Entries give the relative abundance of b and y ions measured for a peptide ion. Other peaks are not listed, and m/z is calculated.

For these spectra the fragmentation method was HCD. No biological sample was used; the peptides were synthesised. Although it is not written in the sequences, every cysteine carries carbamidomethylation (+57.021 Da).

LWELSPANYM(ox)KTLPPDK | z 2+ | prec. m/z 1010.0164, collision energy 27
147.113 (5.7) "y1"
300.171 (47.2) "b2"
359.193 (9.9) "y3"
429.213 (35.3) "b3"
456.245 (100.0) "y4"
542.297 (7.4) "b4"
569.329 (4.8) "y5"
629.329 (12.8) "b5"
695.855 (19.0) "y12 2+"
739.371 (14.1) "y13 2+"
795.913 (12.6) "y14 2+"
860.435 (22.8) "y15 2+"
953.474 (7.0) "y16 2+"
1222.614 (4.7) "y10"
1390.703 (52.0) "y12"
1450.703 (5.6) "b12"
1477.736 (22.6) "y13"
1563.788 (31.4) "b13"
1590.820 (8.9) "y14"

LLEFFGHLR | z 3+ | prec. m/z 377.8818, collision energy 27
175.119 (18.3) "y1"
213.135 (14.1) "y3 2+"
227.175 (16.0) "b2"
241.645 (16.7) "y4 2+"
288.203 (22.8) "y2"
315.180 (37.1) "y5 2+"
356.218 (2.1) "b3"
388.714 (35.7) "y6 2+"
425.262 (19.7) "y3"
453.235 (15.2) "y7 2+"
482.283 (93.7) "y4"
509.777 (11.7) "y8 2+"
629.352 (100.0) "y5"
776.420 (59.6) "y6"
905.463 (15.6) "y7"

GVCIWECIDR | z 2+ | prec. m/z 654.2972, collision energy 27
157.097 (6.2) "b2"
175.119 (7.0) "y1"
290.146 (6.4) "y2"
317.128 (54.5) "b3"
403.230 (3.5) "y3"
430.212 (8.9) "b4"
439.695 (3.0) "y6 2+"
496.237 (0.8) "y7 2+"
563.261 (16.9) "y4"
576.252 (27.8) "y8 2+"
616.291 (4.6) "b5"
625.786 (0.8) "y9 2+"
692.303 (33.0) "y5"
745.334 (1.8) "b6"
878.383 (100.0) "y6"
905.364 (0.6) "b7"
991.467 (31.4) "y7"
1018.448 (0.6) "b8"
1133.475 (0.3) "b9"
1151.497 (17.0) "y8"

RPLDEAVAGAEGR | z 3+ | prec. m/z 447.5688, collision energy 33
175.119 (10.9) "y1"
181.095 (0.9) "y3 2+"
216.614 (1.7) "y4 2+"
232.140 (23.2) "y2"
241.640 (0.5) "b4 2+"
245.124 (1.8) "y5 2+"
254.161 (3.8) "b2"
280.643 (3.4) "y6 2+"
306.161 (2.7) "b5 2+"
341.680 (5.9) "b6 2+"
361.183 (13.5) "y3"
367.245 (1.9) "b3"
391.214 (3.1) "b7 2+"
426.732 (0.5) "b8 2+"
432.220 (16.0) "y4"
482.272 (17.4) "b4"
489.242 (85.1) "y5"
544.273 (0.5) "y11 2+"
560.279 (88.9) "y6"
611.315 (50.3) "b5"
659.347 (9.8) "y7"
682.352 (100.0) "b6"
730.384 (1.6) "y8"
781.420 (26.8) "b7"
852.457 (1.5) "b8"
909.479 (1.4) "b9"

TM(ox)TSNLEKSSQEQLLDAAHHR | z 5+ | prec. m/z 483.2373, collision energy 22
175.119 (3.5) "y1"
225.122 (1.2) "y3 2+"
249.090 (6.0) "b2"
260.641 (0.7) "y4 2+"
273.812 (1.9) "y7 3+"
296.159 (7.3) "y5 2+"
311.507 (3.8) "y8 3+"
312.178 (4.6) "y2"
350.138 (2.3) "b3"
353.673 (18.3) "y6 2+"
410.215 (78.0) "y7 2+"
437.170 (1.9) "b4"
449.237 (5.0) "y3"
461.221 (0.9) "b8 2+"
466.757 (100.0) "y8 2+"
504.737 (1.8) "b9 2+"
520.274 (2.8) "y4"
530.786 (26.1) "y9 2+"
540.613 (3.2) "y14 3+"
548.253 (6.4) "b10 2+"
551.213 (17.3) "b5"
583.627 (4.9) "y15 3+"
591.311 (3.4) "y5"
595.307 (11.9) "y10 2+"
612.282 (14.4) "b11 2+"
621.322 (2.7) "y16 3+"
664.297 (4.7) "b6"
676.804 (11.9) "b12 2+"
688.347 (1.8) "y18 3+"
706.338 (6.0) "y6"
740.833 (6.5) "b13 2+"
793.340 (2.4) "b7"
819.422 (1.7) "y7"
1095.499 (0.8) "b10"

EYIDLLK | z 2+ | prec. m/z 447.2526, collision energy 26
147.113 (21.7) "y1"
260.197 (24.5) "y2"
293.113 (3.5) "b2"
301.200 (11.2) "y5 2+"
373.281 (21.6) "y3"
382.731 (2.8) "y6 2+"
406.197 (0.1) "b3"
488.308 (100.0) "y4"
521.224 (0.4) "b4"
601.392 (53.7) "y5"
634.308 (0.1) "b5"
764.455 (3.4) "y6"

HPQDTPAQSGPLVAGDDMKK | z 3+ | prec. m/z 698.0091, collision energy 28
147.113 (7.2) "y1"
235.119 (18.1) "b2"
275.208 (3.8) "y2"
290.130 (0.7) "b5 2+"
338.656 (17.3) "b6 2+"
374.175 (15.8) "b7 2+"
382.684 (11.7) "y7 2+"
406.248 (5.8) "y3"
432.218 (7.0) "y8 2+"
438.204 (14.0) "b8 2+"
478.204 (2.9) "b4"
481.720 (11.3) "b9 2+"
510.231 (13.2) "b10 2+"
521.275 (7.2) "y4"
537.287 (62.3) "y10 2+"
558.757 (26.0) "b11 2+"
565.797 (27.0) "y11 2+"
579.252 (31.1) "b5"
609.313 (21.5) "y12 2+"
615.299 (16.4) "b12 2+"
636.302 (4.0) "y5"
664.833 (14.9) "b13 2+"
673.343 (3.6) "y13 2+"
693.324 (57.6) "y6"
700.352 (4.0) "b14 2+"
747.342 (36.2) "b7"
757.388 (6.9) "y15 2+"
764.361 (100.0) "y7"
807.911 (4.6) "y16 2+"
863.429 (54.8) "y8"
865.425 (7.0) "y17 2+"
875.401 (22.9) "b8"
929.454 (7.7) "y18 2+"
962.433 (16.9) "b9"
976.513 (13.1) "y9"
977.981 (9.3) "y19 2+"
1019.454 (51.0) "b10"
1073.566 (41.0) "y10"
1130.587 (14.8) "y11"
1217.620 (22.9) "y12"
1229.591 (5.4) "b12"
1328.659 (2.0) "b13"

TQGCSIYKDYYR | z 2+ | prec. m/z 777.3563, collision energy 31
175.119 (21.1) "y1"
230.114 (68.3) "b2"
287.135 (22.0) "b3"
338.182 (8.0) "y2"
447.166 (9.4) "b4"
501.246 (57.0) "y3"
534.198 (3.0) "b5"
554.277 (4.5) "y8 2+"
616.273 (36.5) "y4"
634.292 (10.8) "y9 2+"
647.282 (3.5) "b6"
662.803 (53.3) "y10 2+"
726.832 (9.2) "y11 2+"
744.367 (37.4) "y5"
907.431 (77.1) "y6"
1020.515 (25.9) "y7"
1053.467 (12.9) "b9"
1107.547 (46.2) "y8"
1216.530 (3.8) "b10"
1267.578 (15.9) "y9"
1324.599 (100.0) "y10"